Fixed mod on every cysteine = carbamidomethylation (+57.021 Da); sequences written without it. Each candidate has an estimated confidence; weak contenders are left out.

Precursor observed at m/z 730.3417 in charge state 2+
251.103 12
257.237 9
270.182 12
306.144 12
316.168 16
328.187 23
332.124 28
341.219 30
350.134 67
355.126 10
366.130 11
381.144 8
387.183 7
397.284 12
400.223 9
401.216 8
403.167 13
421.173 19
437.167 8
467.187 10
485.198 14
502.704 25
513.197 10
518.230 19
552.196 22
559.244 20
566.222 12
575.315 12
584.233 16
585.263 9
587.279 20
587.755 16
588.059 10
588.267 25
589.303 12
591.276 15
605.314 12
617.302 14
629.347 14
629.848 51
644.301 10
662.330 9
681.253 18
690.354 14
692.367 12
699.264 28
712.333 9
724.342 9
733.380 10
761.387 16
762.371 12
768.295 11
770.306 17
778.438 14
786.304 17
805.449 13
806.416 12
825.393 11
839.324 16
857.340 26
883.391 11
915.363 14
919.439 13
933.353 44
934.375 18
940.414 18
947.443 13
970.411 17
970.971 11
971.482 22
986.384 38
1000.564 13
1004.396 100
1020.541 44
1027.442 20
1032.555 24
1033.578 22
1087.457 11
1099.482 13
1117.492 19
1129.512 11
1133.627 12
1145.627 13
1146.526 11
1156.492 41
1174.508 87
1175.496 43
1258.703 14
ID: FSDYADSFALGVAP - almost certain, 99%
PTMs: none; Formula: C68H94N14O22; Precursor mass error: +1.5 ppm; Explained intensity: 39%; Cleavages seen: 9 of 13; Precursor neutral mass: 1458.669 Da; Residues whose order the peaks leave open: F1-D3, V12-P14
Peak identities: 270.182 int LGV, 306.144 int SFA, 332.124 b3-H2O, 341.219 int ALGV, 350.134 b3, 366.130 int SDY, 421.173 int ADSF, 437.167 int SDYA, 513.197 b4, 566.222 b5-H2O, 584.233 b5, 681.253 b6-H2O, 699.264 b6, 768.295 b7-H2O, 786.304 b7, 915.363 b8-H2O, 933.353 b8, 986.384 b9-H2O, 1004.396 b9, 1099.482 b10-H2O, 1117.492 b10, 1156.492 b11-H2O, 1174.508 b11

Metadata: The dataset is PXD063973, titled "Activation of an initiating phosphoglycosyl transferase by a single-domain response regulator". The sample was prepared from Myxococcus xanthus DK 1622. Proteolytic enzyme: trypsin. Which instrument and fragmentation? Orbitrap Exploris 480 and HCD.